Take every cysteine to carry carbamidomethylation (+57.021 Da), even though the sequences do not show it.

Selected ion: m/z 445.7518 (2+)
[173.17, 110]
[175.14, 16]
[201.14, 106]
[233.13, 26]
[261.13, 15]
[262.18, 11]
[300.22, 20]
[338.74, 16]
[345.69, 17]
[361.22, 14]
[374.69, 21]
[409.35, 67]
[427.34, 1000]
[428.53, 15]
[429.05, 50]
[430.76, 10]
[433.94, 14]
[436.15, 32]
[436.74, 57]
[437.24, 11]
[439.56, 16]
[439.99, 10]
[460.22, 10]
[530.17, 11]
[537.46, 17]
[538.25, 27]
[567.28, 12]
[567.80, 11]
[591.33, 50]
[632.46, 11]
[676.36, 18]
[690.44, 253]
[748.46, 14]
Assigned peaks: 173.17: a2, 201.14: b2, 436.74: prec-H2O²⁺, 591.33: y5, 690.44: y6
Peptide call: SIVMVVDK 99%
Modifications: none | Formula: C39H71N9O12S | Calculated mass: 889.4943 Da | Matched intensity: 28% | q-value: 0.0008 | Taxon: Prymnesium parvum

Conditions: Organism: Prymnesium parvum. Conditions of this sample: strain: 12B1; material: lyophilized cell pellet; extract: tryptic peptides (urea/SDS lysate). Protein digestion was performed with trypsin. Instrument used: Orbitrap Fusion. Fragmentation used: CID. Fragment tolerance: 0.5 m/z.